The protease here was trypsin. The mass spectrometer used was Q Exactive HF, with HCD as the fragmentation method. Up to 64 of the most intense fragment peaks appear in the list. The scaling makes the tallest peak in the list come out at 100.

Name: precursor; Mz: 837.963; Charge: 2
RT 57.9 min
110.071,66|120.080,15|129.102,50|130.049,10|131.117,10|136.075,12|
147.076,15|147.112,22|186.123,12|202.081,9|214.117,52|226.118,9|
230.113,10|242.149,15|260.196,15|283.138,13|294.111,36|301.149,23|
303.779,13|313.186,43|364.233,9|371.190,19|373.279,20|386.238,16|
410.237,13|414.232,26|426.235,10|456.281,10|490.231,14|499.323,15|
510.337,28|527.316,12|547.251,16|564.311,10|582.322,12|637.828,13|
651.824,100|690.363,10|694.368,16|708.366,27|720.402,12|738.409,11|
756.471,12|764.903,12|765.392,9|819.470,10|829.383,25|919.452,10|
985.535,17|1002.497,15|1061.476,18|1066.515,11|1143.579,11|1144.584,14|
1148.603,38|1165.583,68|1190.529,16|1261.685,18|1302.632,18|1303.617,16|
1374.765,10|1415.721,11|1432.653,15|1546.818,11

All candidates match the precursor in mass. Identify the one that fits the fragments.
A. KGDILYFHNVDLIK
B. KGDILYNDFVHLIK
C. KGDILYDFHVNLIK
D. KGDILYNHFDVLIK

Choice B (KGDILYNDFVHLIK). Series b and y, matched ions: 17 for A, 22 for B, 17 for C and 17 for D.

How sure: very high
Matched peaks: y1 (147.112), y2 (260.196), y3 (373.279), y4 (510.337), y6 (756.471), y8 (985.535), y9 (1148.603), y10 (1261.685), y11 (1374.765), y13 (1546.818), b2 (186.123), b3 (301.149), b4 (414.232), b5 (527.316), b8 (919.452), b9 (1066.515), b10 (1165.583), b11 (1302.632), b11²⁺ (651.824), b12 (1415.721), b12²⁺ (708.366), b13²⁺ (764.903), y1-H2O (129.102), y13-NH3²⁺ (765.392), b3-H2O (283.138), a4 (386.238), a5 (499.323), internal HLI (364.233), immonium H (110.071), immonium F (120.080), immonium Y (136.075)